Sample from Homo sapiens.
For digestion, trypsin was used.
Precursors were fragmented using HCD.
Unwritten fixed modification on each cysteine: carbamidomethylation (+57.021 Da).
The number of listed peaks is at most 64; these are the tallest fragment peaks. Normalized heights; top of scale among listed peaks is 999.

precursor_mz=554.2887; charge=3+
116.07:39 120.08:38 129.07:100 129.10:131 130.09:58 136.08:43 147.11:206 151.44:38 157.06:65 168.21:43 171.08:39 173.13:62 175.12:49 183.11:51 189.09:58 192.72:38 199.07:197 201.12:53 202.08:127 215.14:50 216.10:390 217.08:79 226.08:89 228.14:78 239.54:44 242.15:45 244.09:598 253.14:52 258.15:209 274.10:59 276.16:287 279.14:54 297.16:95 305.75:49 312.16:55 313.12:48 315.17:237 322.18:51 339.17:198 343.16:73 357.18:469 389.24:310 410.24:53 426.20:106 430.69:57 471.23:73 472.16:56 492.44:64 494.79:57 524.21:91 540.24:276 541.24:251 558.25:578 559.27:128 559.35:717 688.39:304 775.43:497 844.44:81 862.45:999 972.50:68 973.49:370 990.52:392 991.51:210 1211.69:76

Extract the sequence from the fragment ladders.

Neutral mass 1659.844 Da (precursor m/z 554.2887, 3+).

y-ion series, C-terminus onward, starting at 19.018 (water plus a proton):
y1 147.11: +128.09 = K
y2 276.16: +129.05 = E
y3 389.24: +113.08 = L/I
y5 559.35: +170.11 = a gap that could be A + V, or G + L/I
y6 688.39: +129.04 = E
y7 775.43: +87.04 = S
y8 862.45: +87.02 = S
y9 990.52: +128.07 = Q
End of the y ladder to MH+: 670.33 = residues not identified by this step

b-ion ladder, read starting at the N-terminus, from a single proton (1.007):
b2 244.09: +243.08 = a gap that could be D + Q, or E + N, or G + W
b3 357.18: +113.09 = L/I
b4 471.23: +114.05 = N
b5 558.25: +87.02 = S

Across the two ladders, b 558.25 to the complement of y 990.52: 113.09 = L/I

The steps fix (243.08 Da)LNSLQSSE(170.11 Da)LEK, where a mass stands for residues that they leave open. Each L may be isoleucine.

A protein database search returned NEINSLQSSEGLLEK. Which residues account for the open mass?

Gap 243.08 -> NE (243.086)
Gap 170.11 -> GL (170.106)
The peptide's calculated mass is 1659.832 Da.

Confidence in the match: 0.99
Interpreted peaks: 129.10 = y1-H2O+ | 130.09 = y1-NH3+ | 147.11 = y1+ | 173.13 = int(SL-CO) | 183.11 = int(SL-H2O) | 189.09 = int(SE-CO) | 199.07 = int(SE-H2O) | 201.12 = int(SL) | 202.08 = int(NS) | 216.10 = a2+ | 217.08 = int(SE) | 226.08 = b2-H2O+ | 228.14 = int(IN) | 242.15 = int(LQ) | 244.09 = b2+ | 258.15 = y2-H2O+ | 274.10 = int(SEG) | 276.16 = y2+ | 297.16 = int(INS-H2O) | 315.17 = int(INS) | 339.17 = b3-H2O+ | 357.18 = b3+ | 389.24 = y3+ | 471.23 = b4+ | 540.24 = b5-H2O+ | 558.25 = b5+ | 559.35 = y5+ | 688.39 = y6+ | 775.43 = y7+ | 844.44 = y8-H2O+ | 862.45 = y8+ | 972.50 = y9-H2O+ | 973.49 = y9-NH3+ | 990.52 = y9+